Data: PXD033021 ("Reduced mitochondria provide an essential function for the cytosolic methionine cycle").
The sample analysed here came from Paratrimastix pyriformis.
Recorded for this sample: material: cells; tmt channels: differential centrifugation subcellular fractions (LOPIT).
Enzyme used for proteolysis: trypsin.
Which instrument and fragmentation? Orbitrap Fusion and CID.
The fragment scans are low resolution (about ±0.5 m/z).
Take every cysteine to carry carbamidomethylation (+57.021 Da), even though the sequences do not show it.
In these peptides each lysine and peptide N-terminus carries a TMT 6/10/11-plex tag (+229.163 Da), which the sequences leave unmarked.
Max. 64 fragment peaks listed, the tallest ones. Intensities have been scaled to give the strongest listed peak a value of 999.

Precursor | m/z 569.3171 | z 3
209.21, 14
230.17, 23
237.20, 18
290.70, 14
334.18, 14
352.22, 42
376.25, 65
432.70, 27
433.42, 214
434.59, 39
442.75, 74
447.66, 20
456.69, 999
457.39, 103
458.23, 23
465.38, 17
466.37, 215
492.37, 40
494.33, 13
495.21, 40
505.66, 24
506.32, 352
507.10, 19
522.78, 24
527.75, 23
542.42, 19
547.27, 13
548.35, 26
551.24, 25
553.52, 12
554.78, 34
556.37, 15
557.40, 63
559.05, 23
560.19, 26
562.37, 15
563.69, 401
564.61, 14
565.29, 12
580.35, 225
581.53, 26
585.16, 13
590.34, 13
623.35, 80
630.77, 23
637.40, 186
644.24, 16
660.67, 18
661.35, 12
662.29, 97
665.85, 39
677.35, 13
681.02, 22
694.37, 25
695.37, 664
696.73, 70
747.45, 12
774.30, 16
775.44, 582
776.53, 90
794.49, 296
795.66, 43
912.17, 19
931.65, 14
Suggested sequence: EMTAIHVDFGK (0.99)
Chemical formula: C71[13C]8H126N16[15N]2O21S
Precursor mass error: +1.2 ppm
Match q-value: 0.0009
From protein: UPF0505 protein C16orf62 (PAPYR_9680, A0ABQ8UAL4)
Position in protein: 322-332
Observed mass: 1704.929 Da
What each peak is: y1 at 376.25, y2 at 433.42, y2 13C at 434.59, b6 2+ at 456.69, y6 2+ at 466.37, b7 2+ at 506.32, y7 2+ at 522.78, b8-H2O 2+ at 554.78, y3 at 580.35, y3 13C at 581.53, b9 2+ at 637.40, b4 at 662.29, y4 at 695.37, b5 at 775.44, b5 13C at 776.53, y5 at 794.49, y5 13C at 795.66